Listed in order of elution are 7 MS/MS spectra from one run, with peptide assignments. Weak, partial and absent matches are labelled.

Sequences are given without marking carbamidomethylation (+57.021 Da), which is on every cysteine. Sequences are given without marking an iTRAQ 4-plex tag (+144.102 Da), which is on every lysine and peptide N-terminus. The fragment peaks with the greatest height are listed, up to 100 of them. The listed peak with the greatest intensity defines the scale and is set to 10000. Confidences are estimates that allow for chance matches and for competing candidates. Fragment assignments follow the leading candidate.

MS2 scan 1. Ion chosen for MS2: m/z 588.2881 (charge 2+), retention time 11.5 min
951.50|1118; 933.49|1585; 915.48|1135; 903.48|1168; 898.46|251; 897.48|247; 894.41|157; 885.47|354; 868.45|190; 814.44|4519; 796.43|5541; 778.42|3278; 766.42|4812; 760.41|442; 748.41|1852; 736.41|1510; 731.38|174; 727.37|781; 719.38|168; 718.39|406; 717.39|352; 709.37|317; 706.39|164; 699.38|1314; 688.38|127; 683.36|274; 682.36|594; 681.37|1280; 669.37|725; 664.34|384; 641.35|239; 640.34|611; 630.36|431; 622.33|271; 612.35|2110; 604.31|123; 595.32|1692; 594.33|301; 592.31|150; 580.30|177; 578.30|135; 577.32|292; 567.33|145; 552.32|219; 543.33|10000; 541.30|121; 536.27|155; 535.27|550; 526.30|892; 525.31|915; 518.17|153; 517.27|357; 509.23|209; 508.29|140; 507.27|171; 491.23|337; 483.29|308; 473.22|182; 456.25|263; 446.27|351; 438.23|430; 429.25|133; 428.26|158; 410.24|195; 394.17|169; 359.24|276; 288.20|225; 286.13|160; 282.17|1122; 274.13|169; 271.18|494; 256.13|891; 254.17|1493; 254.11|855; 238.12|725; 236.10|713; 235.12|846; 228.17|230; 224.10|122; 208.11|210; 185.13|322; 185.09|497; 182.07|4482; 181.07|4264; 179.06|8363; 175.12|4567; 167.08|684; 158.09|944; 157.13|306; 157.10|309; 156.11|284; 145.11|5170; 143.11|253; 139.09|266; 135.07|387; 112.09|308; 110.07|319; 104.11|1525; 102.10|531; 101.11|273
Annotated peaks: y5 at 543.33, y8-H3PO4 at 796.43, whole tag at 145.11, y1 at 175.12, y6-H3PO4 at 612.35, a1 at 254.17, y7-H3PO4 at 699.38, b8-H3PO4 at 903.48, b1 at 282.17, y1-NH3 at 158.09, y5-H2O at 525.31, y5-NH3 at 526.30, internal PSA at 256.13, internal PSA-H2O at 238.12, b4-H3PO4 at 535.27, y2-NH3 at 271.18, y4 at 446.27, immonium H at 110.07, immonium R-NH3 at 112.09, y3 at 359.24, y2 at 288.20, y4-H2O at 428.26, y8 at 894.41, b4-H3PO4 iso1 at 536.27, y4-NH3 at 429.25
Proposed sequence: HPSS(+79.97)PSALR
Probability correct: 0.65
Runners-up: HPS(+79.97)SPSALR (prob. 0.35)
Positional isomers that this scan does not fully resolve.

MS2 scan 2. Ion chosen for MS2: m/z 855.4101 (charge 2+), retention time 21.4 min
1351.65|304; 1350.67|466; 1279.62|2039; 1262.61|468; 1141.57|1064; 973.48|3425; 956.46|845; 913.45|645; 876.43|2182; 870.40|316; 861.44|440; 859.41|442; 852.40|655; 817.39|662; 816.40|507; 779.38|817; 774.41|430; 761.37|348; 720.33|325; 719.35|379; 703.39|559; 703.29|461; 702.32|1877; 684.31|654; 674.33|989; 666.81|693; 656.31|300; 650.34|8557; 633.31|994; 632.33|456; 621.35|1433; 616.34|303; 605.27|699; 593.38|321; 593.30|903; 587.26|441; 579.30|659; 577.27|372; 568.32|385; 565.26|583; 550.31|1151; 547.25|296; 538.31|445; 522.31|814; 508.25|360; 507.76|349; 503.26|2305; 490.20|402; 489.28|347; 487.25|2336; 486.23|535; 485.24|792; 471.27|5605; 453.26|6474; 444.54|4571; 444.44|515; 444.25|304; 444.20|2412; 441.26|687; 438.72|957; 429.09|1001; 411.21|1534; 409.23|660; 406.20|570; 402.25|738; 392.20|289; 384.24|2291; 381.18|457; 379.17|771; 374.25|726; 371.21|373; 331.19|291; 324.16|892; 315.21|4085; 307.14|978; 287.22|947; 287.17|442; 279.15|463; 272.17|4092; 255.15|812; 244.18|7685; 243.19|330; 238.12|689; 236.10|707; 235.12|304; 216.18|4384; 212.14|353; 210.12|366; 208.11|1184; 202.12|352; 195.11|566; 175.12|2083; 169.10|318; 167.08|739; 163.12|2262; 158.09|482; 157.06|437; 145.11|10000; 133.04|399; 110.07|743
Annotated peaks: whole tag at 145.11, y6 at 650.34, b1 at 244.18, b4-H3PO4 at 471.27, a1 at 216.18, y2 at 272.17, b2 at 315.21, y9 at 973.48, y9^2 at 487.25, b3-H2O at 384.24, y8 at 876.43, y1 at 175.12, y11 at 1141.57, y6-NH3 at 633.31, y8^2 at 438.72, a2 at 287.22, internal PPE at 324.16, y9-NH3 at 956.46, y7 at 779.38, y2-NH3 at 255.15, internal GPSH at 379.17, immonium H at 110.07, b3 at 402.25, a3 at 374.25, internal PEGPSH at 605.27, y3 at 409.23, internal PPEGPS at 565.26, internal PP at 195.11, y1-NH3 at 158.09, internal PPEG at 381.18, y6-H2O at 632.33, y8-NH3 at 859.41, b5-H3PO4 at 568.32, y7-H2O at 761.37, internal PA at 169.10, internal HP at 235.12, y3-NH3 at 392.20
Proposed sequence: VASS(+79.97)PAPPEGPSHPR
Probability correct: 0.90
Runners-up: VAS(+79.97)SPAPPEGPSHPR (prob. 0.05)
Positional isomers that this scan does not fully resolve.

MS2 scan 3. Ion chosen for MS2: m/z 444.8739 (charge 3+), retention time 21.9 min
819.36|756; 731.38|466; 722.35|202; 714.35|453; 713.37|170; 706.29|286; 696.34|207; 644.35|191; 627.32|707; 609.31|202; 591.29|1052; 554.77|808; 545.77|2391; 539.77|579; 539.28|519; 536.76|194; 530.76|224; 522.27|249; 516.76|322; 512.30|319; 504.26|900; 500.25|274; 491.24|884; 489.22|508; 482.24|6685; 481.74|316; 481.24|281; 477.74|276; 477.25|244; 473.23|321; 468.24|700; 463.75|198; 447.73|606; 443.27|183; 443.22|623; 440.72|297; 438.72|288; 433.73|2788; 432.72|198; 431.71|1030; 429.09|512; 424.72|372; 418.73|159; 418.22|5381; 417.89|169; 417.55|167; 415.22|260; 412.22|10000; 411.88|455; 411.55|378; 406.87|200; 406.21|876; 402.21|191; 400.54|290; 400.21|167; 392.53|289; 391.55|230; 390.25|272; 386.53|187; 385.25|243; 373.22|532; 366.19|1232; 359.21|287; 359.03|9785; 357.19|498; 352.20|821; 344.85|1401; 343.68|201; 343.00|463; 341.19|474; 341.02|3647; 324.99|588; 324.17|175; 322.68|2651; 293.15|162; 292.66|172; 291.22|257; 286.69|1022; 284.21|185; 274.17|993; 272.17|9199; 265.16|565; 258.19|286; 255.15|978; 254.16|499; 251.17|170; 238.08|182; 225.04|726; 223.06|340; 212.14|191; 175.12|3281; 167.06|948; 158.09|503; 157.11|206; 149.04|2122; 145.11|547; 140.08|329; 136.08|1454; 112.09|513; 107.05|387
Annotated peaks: parent-H3PO4^3 at 412.22, y2 at 272.17, b7-H3PO4^2 at 482.24, y1 at 175.12, b4^2 at 322.68, immonium Y at 136.08, b5^2 at 366.19, y5-H3PO4 at 591.29, y7-H3PO4^2 at 431.71, y2-NH3 at 255.15, y4-H3PO4 at 504.26, b4-NH3 at 627.32, b6^2 at 447.73, b3^2 at 265.16, whole tag at 145.11, b2 at 373.22, immonium R-NH3 at 112.09, y8-H3PO4^2 at 489.22, y1-NH3 at 158.09, y2-H2O at 254.16, b5-H2O^2 at 357.19, y3-H3PO4 at 341.19, b5 at 731.38, b5-NH3 at 714.35, b3-NH3 at 512.30, b6-H2O^2 at 438.72, b1 at 258.19, b8-H3PO4^2 at 530.76, y1-H2O at 157.11, b4 at 644.35, b5-H2O at 713.37
Proposed sequence: IDRDSYS(+79.97)PR
Probability correct: 0.99

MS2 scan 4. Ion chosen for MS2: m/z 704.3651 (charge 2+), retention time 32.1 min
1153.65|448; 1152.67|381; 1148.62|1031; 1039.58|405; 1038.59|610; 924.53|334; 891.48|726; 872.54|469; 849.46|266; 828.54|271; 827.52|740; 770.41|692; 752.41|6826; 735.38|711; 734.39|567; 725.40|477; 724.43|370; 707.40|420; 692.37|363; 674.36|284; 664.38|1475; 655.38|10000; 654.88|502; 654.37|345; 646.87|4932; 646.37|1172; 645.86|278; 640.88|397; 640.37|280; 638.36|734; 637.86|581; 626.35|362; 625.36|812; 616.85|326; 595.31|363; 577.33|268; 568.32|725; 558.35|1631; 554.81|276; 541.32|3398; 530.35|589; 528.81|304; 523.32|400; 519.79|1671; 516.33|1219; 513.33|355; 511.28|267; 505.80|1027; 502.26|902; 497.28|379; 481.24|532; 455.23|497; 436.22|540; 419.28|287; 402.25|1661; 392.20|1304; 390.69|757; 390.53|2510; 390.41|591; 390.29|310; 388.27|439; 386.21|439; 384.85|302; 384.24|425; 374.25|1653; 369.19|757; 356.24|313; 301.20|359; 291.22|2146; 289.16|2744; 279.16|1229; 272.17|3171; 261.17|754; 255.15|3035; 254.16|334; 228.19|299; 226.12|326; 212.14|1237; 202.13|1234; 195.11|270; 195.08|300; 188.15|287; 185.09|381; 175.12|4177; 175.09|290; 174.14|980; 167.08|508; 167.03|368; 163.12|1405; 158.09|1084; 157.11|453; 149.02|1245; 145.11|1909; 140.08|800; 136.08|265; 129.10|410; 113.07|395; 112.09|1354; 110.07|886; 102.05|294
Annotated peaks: y7-H3PO4 at 752.41, y1 at 175.12, b4-NH3 at 541.32, y2 at 272.17, y2-NH3 at 255.15, b2 at 289.16, whole tag at 145.11, b9-H3PO4^2 at 519.79, b3 at 402.25, a3 at 374.25, b4 at 558.35, immonium R-NH3 at 112.09, b1 at 202.13, y1-NH3 at 158.09, a1 at 174.14, y3-NH3 at 369.19, a2 at 261.17, y5-H3PO4 at 568.32, b9-H3PO4 at 1038.59, a4 at 530.35, internal PS-H2O at 167.08, y4-H3PO4 at 455.23, b6-NH3 at 725.40, y1-H2O at 157.11, y3 at 386.21, b3-H2O at 384.24, b9-H3PO4 iso1 at 1039.58, internal PS at 185.09, b6-H2O at 724.43, y2-H2O at 254.16, b8-H3PO4 at 924.53, y10-H3PO4^2 at 554.81
Proposed sequence: GSIRPSIS(+79.97)NPR
Probability correct: 0.95

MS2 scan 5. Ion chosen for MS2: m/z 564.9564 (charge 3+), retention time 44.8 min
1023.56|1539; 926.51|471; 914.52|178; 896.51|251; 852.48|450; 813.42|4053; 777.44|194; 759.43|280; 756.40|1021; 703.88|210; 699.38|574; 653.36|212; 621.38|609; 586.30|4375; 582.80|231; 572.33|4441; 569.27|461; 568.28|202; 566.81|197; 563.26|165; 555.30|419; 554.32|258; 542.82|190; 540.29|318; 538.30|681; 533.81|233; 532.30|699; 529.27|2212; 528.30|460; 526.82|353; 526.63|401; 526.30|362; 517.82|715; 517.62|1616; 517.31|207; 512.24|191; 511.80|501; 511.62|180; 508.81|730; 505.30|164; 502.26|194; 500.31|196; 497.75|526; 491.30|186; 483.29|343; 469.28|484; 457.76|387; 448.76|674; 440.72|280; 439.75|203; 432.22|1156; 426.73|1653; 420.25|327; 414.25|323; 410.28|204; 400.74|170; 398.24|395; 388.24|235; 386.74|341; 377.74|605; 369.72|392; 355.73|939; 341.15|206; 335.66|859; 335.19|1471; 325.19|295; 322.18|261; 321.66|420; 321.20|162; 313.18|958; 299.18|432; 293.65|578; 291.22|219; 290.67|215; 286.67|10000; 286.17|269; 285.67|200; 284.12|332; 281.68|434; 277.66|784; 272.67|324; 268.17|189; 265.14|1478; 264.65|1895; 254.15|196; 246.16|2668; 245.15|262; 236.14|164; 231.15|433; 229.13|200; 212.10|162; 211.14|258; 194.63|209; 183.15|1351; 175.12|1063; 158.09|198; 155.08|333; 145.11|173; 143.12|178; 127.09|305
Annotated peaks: b4-H3PO4^2 at 286.67, b4-H3PO4 at 572.33, y6 at 586.30, y9 at 813.42, y2 at 246.16, y5 at 529.27, y11 at 1023.56, y5^2 at 265.14, b5-H3PO4^2 at 335.19, internal PL-CO at 183.15, y4 at 432.22, y1 at 175.12, y8 at 756.40, b4^2 at 335.66, parent-H3PO4^3 at 532.30, b8-H3PO4^2 at 448.76, y6^2 at 293.65, y7 at 699.38, b8^2 at 497.75, y10 at 926.51, y6-NH3 at 569.27, internal GP at 155.08, internal PGE at 284.12, b7-H3PO4^2 at 420.25, internal GP-CO at 127.09, internal PLGG at 325.19, b6^2 at 440.72, b3^2 at 245.15, internal PL at 211.14, b8-H3PO4 at 896.51, b2 at 388.24, b10-H3PO4^2 at 533.81, b10^2 at 582.80, b2^2 at 194.63, internal GPGE at 341.15, y6-H2O at 568.28, y2-NH3 at 229.13, y1-NH3 at 158.09, internal PLG at 268.17, whole tag at 145.11, b3-H2O^2 at 236.14, b9-H3PO4^2 at 505.30, internal GPG at 212.10
Proposed sequence: SRTT(+79.97)PLGGLGPGEAR
Probability correct: 0.95

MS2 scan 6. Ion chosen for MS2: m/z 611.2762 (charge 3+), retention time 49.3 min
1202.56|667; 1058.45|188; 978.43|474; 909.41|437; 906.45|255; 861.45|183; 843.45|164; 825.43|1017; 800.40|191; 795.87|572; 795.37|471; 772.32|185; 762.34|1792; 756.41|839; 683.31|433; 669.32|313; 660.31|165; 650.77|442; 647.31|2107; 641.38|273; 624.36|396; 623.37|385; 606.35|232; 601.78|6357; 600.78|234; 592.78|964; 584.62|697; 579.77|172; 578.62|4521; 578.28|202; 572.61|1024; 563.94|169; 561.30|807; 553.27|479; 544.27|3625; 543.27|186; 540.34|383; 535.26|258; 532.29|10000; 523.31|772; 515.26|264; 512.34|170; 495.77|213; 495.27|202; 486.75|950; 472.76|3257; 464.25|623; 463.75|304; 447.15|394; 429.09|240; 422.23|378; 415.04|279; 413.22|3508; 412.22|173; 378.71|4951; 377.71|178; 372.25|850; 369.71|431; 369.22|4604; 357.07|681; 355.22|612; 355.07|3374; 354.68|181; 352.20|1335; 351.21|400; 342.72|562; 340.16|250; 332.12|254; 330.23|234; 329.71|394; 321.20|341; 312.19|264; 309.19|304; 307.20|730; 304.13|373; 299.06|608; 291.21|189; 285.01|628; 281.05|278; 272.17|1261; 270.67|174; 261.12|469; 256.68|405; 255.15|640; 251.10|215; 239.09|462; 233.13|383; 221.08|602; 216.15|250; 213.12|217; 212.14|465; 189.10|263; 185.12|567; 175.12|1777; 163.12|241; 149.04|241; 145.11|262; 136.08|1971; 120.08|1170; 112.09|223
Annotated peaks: y4 at 532.29, b10-H3PO4^2 at 601.78, b6^2 at 378.71, y3 at 369.22, parent-H3PO4^3 at 578.62, b9-H3PO4^2 at 544.27, b7-H3PO4^2 at 413.22, y5 at 647.31, immonium Y at 136.08, y6 at 762.34, y1 at 175.12, y3-NH3 at 352.20, y2 at 272.17, immonium F at 120.08, b7-H3PO4 at 825.43, b8-H3PO4^2 at 486.75, b2 at 372.25, b6 at 756.41, b4-NH3 at 523.31, b10-H3PO4 at 1202.56, y2-NH3 at 255.15, b2-NH3 at 355.22, y3^2 at 185.12, y8-H3PO4 at 978.43, internal YP at 261.12, b10^2 at 650.77, y7 at 909.41, b11-H3PO4^2 at 683.31, b6-H2O^2 at 369.71, y3-H2O at 351.21, b5-NH3 at 624.36, b5-H2O at 623.37, internal YP-CO at 233.13, b4 at 540.34, b5^2 at 321.20, b5 at 641.38, b5-H2O^2 at 312.19, y4-NH3 at 515.26, whole tag at 145.11, b1 at 216.15, immonium R-NH3 at 112.09, b4^2 at 270.67, a4 at 512.34
Proposed sequence: ARPATDS(+79.97)FDDYPPR
Probability correct: 0.99

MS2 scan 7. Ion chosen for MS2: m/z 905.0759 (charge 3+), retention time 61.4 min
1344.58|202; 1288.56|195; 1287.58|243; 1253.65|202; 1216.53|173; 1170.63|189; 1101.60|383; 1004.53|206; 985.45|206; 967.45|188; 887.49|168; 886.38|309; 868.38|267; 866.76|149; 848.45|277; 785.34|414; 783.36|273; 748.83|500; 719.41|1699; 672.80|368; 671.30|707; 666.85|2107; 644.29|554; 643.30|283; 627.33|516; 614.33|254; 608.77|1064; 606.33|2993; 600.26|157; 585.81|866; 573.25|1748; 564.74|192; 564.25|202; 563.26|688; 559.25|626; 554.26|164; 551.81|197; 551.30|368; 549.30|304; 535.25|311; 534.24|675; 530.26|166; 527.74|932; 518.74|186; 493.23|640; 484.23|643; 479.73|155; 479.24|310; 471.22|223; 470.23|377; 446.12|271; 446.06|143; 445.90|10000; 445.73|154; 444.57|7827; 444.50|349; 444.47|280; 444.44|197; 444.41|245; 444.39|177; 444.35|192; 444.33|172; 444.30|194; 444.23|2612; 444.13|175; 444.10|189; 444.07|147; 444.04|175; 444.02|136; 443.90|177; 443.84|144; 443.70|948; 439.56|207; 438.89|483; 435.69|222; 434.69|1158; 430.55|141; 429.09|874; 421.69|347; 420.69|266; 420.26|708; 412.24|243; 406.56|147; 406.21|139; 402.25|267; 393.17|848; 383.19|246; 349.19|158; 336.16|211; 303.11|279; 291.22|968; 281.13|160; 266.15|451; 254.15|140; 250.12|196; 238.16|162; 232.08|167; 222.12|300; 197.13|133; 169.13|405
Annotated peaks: y4 at 606.33, y7-H2O^2 at 444.23, b8^2 at 573.25, y5 at 719.41, b6-H2O^2 at 434.69, b9^2 at 608.77, y1 at 291.22, b6^2 at 443.70, y10-H3PO4^2 at 585.81, b5^2 at 393.17, y2 at 420.26, b4 at 671.30, b3 at 534.24, b7-H2O^2 at 484.23, b7^2 at 493.23, b10^2 at 644.29, y3-H2O^2 at 266.15, b5 at 785.34, internal PV-CO at 169.13, y9 at 1101.60, y9^2 at 551.30, b11^2 at 672.80, b3 iso1 at 535.25, b6 at 886.38, y3 at 549.30, a4 at 643.30, internal CAA at 303.11, y6 at 848.45, b6-H2O at 868.38, y2-H2O at 402.25, internal PVGE at 383.19, b4^2 at 336.16, b7 at 985.45, b11 at 1344.58, y9^2 iso1 at 551.81, b8-NH3^2 at 564.74, y10-H3PO4 at 1170.63, b7-H2O at 967.45, b9 at 1216.53, internal CA at 232.08, b9-NH3^2 at 600.26, internal PVG at 254.15, internal PV at 197.13
Proposed sequence: EMEHNTVCAAGTS(+79.97)PVGEIGEEK
Probability correct: 0.90
Runners-up: EMEHNTVCAAGT(+79.97)SPVGEIGEEK (prob. 0.05)
Positional isomers that this scan does not fully resolve.

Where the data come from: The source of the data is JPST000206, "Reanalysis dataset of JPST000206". Derived from Homo sapiens. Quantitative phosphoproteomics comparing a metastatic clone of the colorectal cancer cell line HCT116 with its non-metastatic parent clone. Conditions of this sample: strain: HCT116; material: cells; extract: IMAC phosphopeptide enrichment; itraq mix: metastatic clone (116, 117) and non-metastatic parent clone (114, 115). Protein digestion was performed with trypsin. Acquisition instrument: LTQ Orbitrap Velos.